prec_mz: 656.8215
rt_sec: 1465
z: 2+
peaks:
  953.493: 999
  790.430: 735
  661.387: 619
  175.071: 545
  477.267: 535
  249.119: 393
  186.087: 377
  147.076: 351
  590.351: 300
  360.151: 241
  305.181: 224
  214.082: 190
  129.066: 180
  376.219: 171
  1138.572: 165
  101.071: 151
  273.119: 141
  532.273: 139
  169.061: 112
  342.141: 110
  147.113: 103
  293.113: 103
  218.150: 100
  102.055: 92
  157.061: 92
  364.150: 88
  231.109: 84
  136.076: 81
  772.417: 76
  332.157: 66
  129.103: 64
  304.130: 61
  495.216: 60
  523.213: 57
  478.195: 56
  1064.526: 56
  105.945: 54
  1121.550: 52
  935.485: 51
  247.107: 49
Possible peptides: {"SSGQYEAITASAK": "99%"}
Chemical formula: C55H89N15O22
Monoisotopic mass: 1311.6307 Da
Bond coverage: 10 of 12
Fragment matches:
ion	m/z
imm(Q)	101.07
imm(E)	102.06
y1-H2O	129.10
imm(Y)	136.08
a2	147.08
y1	147.11
b2-H2O	157.06
b2	175.07
int. GQ	186.09
b3-H2O	214.08
y2	218.15
int. SGQ	273.12
int. YE	293.11
y3	305.18
a4	332.16
b4-H2O	342.14
b4	360.15
int. YEA	364.15
y4	376.22
y5	477.27
int. GQYE	478.20
a5	495.22
b5	523.21
y10-H2O++	532.27
y6	590.35
y7	661.39
y8-H2O	772.42
y8	790.43
y9-H2O	935.49
y9	953.49
y10-NH3	1064.53
y11-NH3	1121.55
y11	1138.57

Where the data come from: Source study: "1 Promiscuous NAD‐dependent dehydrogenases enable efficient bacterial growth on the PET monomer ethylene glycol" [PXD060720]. The biological source of the sample is Paracoccus denitrificans SD1. Experimental condition: material: cells. Proteins were digested with trypsin. Which instrument and fragmentation? Orbitrap Exploris 480 and HCD.